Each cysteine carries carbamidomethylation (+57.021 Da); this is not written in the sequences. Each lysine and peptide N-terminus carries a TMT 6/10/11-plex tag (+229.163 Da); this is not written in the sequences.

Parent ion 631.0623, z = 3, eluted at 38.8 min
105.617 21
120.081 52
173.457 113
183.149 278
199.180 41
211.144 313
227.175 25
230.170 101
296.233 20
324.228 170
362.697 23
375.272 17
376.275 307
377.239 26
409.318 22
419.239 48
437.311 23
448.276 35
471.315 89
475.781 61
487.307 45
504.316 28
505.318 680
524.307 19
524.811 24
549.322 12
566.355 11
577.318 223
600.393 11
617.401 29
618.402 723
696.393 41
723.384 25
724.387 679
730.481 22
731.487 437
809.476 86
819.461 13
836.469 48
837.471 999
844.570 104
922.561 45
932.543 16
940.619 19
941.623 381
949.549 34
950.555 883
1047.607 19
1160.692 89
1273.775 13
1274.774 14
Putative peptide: FAEFLLPLLIEK (0.99)
Molecular formula: C88[13C]8H153N15[15N]2O21; Calculated monoisotopic mass: 1890.1636 Da; Order not fixed by the main ion series: none
What each peak is: 837.471 is b5; 950.555 is b6; 618.402 is y3; 505.318 is y2; 724.387 is b4; 731.487 is y4; 941.623 is y6; 211.144 is int. LP; 376.275 is y1; 183.149 is int. LP-CO; 577.318 is b3; 324.228 is int. LLP; 844.570 is y5; 230.170 is whole tag; 1160.692 is b8; 471.315 is y6 2+; 809.476 is a5; 120.081 is F immonium; 487.307 is y2-H2O; 922.561 is a6; 696.393 is a4; 199.180 is int. LL-CO; 448.276 is b2; 377.239 is b1; 227.175 is int. LL; 437.311 is int. LLPL; 1047.607 is b7; 932.543 is b6-H2O; 1274.774 is b9 M+1; 819.461 is b5-H2O; 1273.775 is b9; 549.322 is a3; 566.355 is int. PLLIE; 600.393 is y3-H2O

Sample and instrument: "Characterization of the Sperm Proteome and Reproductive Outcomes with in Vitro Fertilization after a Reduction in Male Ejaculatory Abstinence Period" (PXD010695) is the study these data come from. The sample derives from Homo sapiens. Conditions of this sample: material: sperm from semen; clinical group: normal. Cleaved with trypsin. Spectra were recorded on Orbitrap Fusion using HCD fragmentation.